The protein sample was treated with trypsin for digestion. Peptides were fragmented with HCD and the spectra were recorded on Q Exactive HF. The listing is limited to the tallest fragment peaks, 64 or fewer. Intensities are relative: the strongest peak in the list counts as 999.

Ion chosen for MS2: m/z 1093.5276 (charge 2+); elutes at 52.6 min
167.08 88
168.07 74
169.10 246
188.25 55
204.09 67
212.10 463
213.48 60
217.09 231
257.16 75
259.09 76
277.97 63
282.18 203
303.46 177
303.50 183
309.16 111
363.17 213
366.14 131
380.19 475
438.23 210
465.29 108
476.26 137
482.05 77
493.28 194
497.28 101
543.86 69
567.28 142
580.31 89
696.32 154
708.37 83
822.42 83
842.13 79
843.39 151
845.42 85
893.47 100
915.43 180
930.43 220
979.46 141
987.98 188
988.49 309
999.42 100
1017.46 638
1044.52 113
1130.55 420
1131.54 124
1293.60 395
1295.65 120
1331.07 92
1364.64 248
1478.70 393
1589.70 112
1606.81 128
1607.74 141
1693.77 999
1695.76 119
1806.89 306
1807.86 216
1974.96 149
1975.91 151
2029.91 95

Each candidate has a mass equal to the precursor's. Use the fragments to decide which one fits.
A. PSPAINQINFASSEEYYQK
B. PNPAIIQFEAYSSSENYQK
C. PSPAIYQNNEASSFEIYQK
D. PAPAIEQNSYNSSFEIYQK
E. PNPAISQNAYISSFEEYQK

Option E: PNPAISQNAYISSFEEYQK.

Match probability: 0.95
What each peak is: y3 438.23 | y4 567.28 | y5 696.32 | y6 843.39 | y7 930.43 | y8 1017.46 | y9 1130.55 | y10 1293.60 | y11 1364.64 | y12 1478.70 | y14 1693.77 | y15 1806.89 | y17 1974.96 | y17++ 987.98 | b2 212.10 | b3 309.16 | b4 380.19 | b5 493.28 | b6 580.31 | b7 708.37 | b8 822.42 | y2-H2O 257.16 | y13-NH3 1589.70 | y17-NH3++ 979.46 | b4-NH3 363.17 | b5-NH3 476.26 | internal PA 169.10 | internal PAI 282.18 | internal PAISQ 497.28 | y17++ isotope 988.49